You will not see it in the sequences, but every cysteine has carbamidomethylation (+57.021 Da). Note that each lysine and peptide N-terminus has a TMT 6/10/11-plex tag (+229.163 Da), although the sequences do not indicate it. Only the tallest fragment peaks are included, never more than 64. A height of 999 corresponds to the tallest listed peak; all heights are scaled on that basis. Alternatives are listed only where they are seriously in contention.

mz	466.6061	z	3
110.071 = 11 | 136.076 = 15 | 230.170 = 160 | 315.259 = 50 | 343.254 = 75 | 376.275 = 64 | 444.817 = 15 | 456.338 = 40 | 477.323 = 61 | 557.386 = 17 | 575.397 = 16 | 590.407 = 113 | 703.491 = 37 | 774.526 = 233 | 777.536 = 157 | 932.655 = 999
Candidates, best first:
* DQSSVYLK | 60%
* something else | 40%
Neutral mass: 1396.796 Da
Assigned peaks: 376.275 y1, 136.076 Imm-Y, 230.170 intact tag

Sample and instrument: The sample originates from Homo sapiens. The sample: material: esophageal biopsy; multiplexed: Barrett's esophagus, paired adjacent normal and non-Barrett's control biopsies. The protease used was trypsin. Note that the instrument was Q Exactive HF-X. These are deconvoluted peaks, so an ion of higher charge, the precursor included, can appear at its 1+ m/z.